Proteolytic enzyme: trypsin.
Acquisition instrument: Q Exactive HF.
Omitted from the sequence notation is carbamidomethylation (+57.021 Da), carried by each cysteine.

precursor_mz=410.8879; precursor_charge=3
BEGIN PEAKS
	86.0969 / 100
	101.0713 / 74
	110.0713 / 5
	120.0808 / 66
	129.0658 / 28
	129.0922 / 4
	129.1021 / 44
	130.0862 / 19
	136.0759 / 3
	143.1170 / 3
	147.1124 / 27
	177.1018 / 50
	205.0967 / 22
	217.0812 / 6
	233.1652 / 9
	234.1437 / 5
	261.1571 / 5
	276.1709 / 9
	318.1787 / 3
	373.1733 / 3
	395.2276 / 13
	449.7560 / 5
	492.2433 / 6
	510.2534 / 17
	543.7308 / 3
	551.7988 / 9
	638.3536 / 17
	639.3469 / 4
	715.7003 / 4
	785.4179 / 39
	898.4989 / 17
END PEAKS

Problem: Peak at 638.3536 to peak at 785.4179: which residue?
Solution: The gap is 147.0643, which matches phenylalanine (F), residue mass 147.0684.

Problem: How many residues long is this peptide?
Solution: Residue count: 11.

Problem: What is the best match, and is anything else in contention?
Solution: GAGFLFKDTFK
Confidence: 99%

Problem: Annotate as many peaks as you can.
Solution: immonium L/I 86.0969, a2 101.0713, immonium F 120.0808, b2 129.0658, y1-H2O 129.1021, y1-NH3 130.0862, y1 147.1124, int(GF-CO) 177.1018, int(GF) 205.0967, int(DT) 217.0812, int(FL-CO) 233.1652, int(FL) 261.1571, y2-H2O 276.1709, int(GFL) 318.1787, y3 395.2276, y7++ 449.7560, y4-H2O 492.2433, y4 510.2534, y9++ 551.7988, y5 638.3536, y6 785.4179, y7 898.4989

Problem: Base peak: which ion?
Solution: m/z 86.0969: immonium L/I, the immonium ion of leucine or isoleucine.

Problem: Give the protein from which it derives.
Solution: CDP-diacylglycerol--glycerol-3-phosphate 3-phosphatidyltransferase (pgsA, A0AAX1K1W0), residues 170 to 180.